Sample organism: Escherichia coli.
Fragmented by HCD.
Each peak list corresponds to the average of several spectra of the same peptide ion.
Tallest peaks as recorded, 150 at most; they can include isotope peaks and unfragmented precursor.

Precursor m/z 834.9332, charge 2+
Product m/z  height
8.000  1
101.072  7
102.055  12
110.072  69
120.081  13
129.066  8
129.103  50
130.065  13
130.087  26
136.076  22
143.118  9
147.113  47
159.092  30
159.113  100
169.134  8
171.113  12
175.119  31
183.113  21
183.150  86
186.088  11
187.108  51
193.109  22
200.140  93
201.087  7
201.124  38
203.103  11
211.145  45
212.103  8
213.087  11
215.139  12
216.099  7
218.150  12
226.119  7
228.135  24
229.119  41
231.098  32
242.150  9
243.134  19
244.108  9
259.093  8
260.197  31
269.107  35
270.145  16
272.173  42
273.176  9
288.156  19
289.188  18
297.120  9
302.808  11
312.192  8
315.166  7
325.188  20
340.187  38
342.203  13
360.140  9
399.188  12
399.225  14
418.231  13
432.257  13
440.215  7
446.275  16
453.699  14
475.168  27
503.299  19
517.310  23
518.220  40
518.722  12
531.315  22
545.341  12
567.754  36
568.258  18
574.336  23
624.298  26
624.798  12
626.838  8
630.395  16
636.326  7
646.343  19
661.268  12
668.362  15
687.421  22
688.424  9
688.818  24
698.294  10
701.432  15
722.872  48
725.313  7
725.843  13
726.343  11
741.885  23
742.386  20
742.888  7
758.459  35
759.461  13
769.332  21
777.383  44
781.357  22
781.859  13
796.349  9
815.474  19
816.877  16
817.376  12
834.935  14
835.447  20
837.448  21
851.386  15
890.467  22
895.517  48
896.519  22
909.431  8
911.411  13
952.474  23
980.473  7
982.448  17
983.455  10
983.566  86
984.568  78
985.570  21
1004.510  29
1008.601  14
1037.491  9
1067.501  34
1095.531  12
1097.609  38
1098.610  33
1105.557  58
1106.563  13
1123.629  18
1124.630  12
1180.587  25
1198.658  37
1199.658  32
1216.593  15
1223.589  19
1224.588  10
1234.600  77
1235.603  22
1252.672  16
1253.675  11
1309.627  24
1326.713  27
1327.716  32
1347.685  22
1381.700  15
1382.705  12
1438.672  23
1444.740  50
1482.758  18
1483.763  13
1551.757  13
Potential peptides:
1) SVTEEDIHALAGWLK [almost certain]
Mods: none | Molecular formula: C75H117N19O24 | Theoretical neutral mass: 1667.8519 Da | Matched intensity: 30% | Backbone bonds with an ion: 13 of 14 | Protein match: Aconitate hydratase A (acnA, P25516) | Protein positions: 57-71 | Species: Escherichia coli | Order not shown by the fragments: S1-V2
Assignments:
a2 159.113
immonium H 110.072
b2 187.108
y1-H2O 129.103
y8 895.517
y1 147.113
y7 758.459
y2 260.197
immonium W 159.092
int(TEED) 475.168
y1-NH3 130.087
y5 574.336
y13++ 741.885
y8 isotope 896.519
y6 687.421
y13++ isotope 742.386
precursor++ isotope 835.447
y4 503.299
b12 1223.589
b3 288.156
y13 1482.758
y10 1123.629
b9 982.448
y11 1252.672
y3 446.275
b3-H2O 270.145
precursor++ 834.935
y9 1008.601
y13 isotope 1483.763
y7 isotope 759.461
b8 911.411
immonium E 102.055
b6 661.268
b10 1095.531
y10 isotope 1124.630
b4-H2O 399.188
y11 isotope 1253.675
b12 isotope 1224.588
b9 isotope 983.455
int(TEE) 360.140
int(LAG) 242.150
y6 isotope 688.424
y11++ 626.838
y13++ 2nd isotope 742.888